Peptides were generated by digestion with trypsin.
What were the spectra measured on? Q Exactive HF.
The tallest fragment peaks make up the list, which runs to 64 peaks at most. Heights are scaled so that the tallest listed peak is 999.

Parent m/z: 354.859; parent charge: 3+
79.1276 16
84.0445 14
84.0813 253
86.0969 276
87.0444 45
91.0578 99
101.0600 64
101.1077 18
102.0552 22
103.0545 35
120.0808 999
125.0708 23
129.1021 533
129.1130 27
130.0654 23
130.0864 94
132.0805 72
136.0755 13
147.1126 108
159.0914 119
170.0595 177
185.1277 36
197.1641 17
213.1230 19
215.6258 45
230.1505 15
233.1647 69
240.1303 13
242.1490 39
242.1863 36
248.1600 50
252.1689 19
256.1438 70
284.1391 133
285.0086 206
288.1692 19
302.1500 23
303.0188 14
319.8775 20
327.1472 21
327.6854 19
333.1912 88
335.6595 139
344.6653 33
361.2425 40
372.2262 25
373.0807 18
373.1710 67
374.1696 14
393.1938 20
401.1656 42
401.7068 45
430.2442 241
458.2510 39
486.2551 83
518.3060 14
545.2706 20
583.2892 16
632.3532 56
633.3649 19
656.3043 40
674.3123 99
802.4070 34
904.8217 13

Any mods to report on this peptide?
No.

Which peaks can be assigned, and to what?
y1 = 147.1126; y2 = 333.1912; y3 = 430.2442; y3^2 = 215.6258; y4 = 545.2706; y5 = 674.3123; y6 = 802.4070; y6^2 = 401.7068; y7^2 = 458.2510; y1-18 = 129.1021; y1-17 = 130.0864; y5-18 = 656.3043; y6-17^2 = 393.1938; b3-17 = 372.2262; a2 = 233.1647; int LK = 242.1863; int PW-28 = 256.1438; int PW = 284.1391; int KED = 373.1710; int LKED = 486.2551; E-18 immonium = 84.0445; K-17 immonium = 84.0813; L/I immonium = 86.0969; K immonium = 101.1077; E immonium = 102.0552; F immonium = 120.0808; W immonium = 159.0914

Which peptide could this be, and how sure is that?
FLKEDPWK
Match confidence: very strong, 99%

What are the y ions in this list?
y1, y2, y3, y4, y5, y6 and y7.

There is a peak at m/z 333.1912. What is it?
Assignment for m/z 333.1912: y2, i.e. the last 2 residues (WK), charge 1+.

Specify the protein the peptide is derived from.
Pyruvate carboxylase (BATR1942_05205, A0ABM5LVT0), residues 590 to 597.

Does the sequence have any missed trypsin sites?
1 missed: after K3.